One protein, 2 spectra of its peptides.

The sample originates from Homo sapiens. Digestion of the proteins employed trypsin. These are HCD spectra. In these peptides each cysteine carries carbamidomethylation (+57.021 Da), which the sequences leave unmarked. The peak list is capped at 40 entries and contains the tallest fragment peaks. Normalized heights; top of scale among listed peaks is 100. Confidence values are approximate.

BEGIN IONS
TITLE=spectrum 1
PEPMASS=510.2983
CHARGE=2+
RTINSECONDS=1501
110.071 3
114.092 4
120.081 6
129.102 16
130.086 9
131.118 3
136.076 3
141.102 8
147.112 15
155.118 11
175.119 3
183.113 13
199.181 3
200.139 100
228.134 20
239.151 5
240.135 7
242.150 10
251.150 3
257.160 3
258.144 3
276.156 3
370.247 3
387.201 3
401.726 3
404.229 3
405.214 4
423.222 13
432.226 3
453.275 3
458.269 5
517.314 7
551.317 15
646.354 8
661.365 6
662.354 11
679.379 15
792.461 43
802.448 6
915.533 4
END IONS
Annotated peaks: 147.112 (y1), 276.156 (y2), 423.222 (y3), 551.317 (y4), 679.379 (y5), 792.461 (y6), 453.275 (y7²⁺), 228.134 (b2), 129.102 (y1-H2O), 130.086 (y1-NH3), 258.144 (y2-H2O), 405.214 (y3-H2O), 661.365 (y5-H2O), 662.354 (y5-NH3), 200.139 (a2), 242.150 (internal-IQ), 257.160 (internal-QK), 370.247 (internal-IQK), 404.229 (internal-QKF), 517.314 (internal-IQKF), 120.081 (imm. F)
Peptide candidates: {"NIIQKFEK": "99%"}

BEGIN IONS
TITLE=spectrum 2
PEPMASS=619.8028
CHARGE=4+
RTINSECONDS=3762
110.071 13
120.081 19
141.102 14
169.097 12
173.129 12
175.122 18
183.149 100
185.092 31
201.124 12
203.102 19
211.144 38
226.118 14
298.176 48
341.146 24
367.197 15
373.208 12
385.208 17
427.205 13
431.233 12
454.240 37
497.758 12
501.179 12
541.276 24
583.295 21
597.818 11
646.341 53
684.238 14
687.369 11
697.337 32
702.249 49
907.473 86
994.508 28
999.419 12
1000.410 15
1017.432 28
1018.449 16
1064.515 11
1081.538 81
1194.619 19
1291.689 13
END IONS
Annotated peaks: 175.122 (y1), 427.205 (y3), 583.295 (y5), 697.337 (y6), 907.473 (y8), 454.240 (y8²⁺), 994.508 (y9), 497.758 (y9²⁺), 1081.538 (y10), 541.276 (y10²⁺), 1194.619 (y11), 597.818 (y11²⁺), 1291.689 (y12), 646.341 (y12²⁺), 431.233 (y12³⁺), 203.102 (b2), 1017.432 (b9), 1064.515 (y10-NH3), 185.092 (b2-H2O), 298.176 (b3-H2O), 999.419 (b9-H2O), 1000.410 (b9-NH3), 141.102 (internal-PA-CO), 169.097 (internal-PA), 173.129 (internal-LS-CO), 183.149 (internal-LP-CO), 201.124 (internal-LS), 211.144 (internal-LP), 226.118 (internal-PQ), 341.146 (internal-PQD), 385.208 (internal-PLSS), 501.179 (internal-PQDC), 702.249 (internal-PQDCSN), 110.071 (imm. H)
Peptide candidates: {"TTLPQDCSNPAPLSSPLNGVHDR": "99%"}

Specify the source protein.
Beta-galactosidase (GLB1, P16278).

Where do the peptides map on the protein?
NIIQKFEK (352-359), TTLPQDCSNPAPLSSPLNGVHDR (420-442).

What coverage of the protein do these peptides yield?
The covered part amounts to 31 of 677 residues (5%).